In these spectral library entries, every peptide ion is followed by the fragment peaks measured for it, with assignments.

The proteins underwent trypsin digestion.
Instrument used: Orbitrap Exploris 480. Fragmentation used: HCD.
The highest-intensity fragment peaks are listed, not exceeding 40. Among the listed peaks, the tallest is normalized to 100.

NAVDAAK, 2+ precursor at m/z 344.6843
175.1190 / 100.0
404.2138 / 66.5 (y4)
243.0314 / 65.5
158.0924 / 61.6 (a2)
129.1022 / 54.5 (y1-H2O)
147.1128 / 53.9 (y1)
157.1335 / 52.0
504.2495 / 48.8
503.2821 / 42.4 (y5)
327.6579 / 42.3
214.0287 / 41.8
130.0863 / 41.2 (y1-NH3)
312.7005 / 39.7
120.0808 / 37.6
423.2148 / 36.4
110.0713 / 28.6
223.1075 / 28.1
289.1870 / 25.0 (y3)
218.1498 / 25.0 (y2)
186.0872 / 24.4 (b2)
141.0659 / 24.2
203.0002 / 22.1
175.1080 / 21.3
258.0177 / 20.2
217.0005 / 19.8
574.3205 / 17.4 (y6)
485.3447 / 16.4
143.1180 / 16.2
243.0160 / 15.9
197.0782 / 15.8
187.0273 / 15.5
328.1979 / 15.2
183.0629 / 14.7
171.1129 / 13.7
171.0629 / 13.5
259.0262 / 13.4
185.1284 / 13.2
442.2414 / 13.2
113.0598 / 13.1
478.7302 / 13.0
How sure: 99%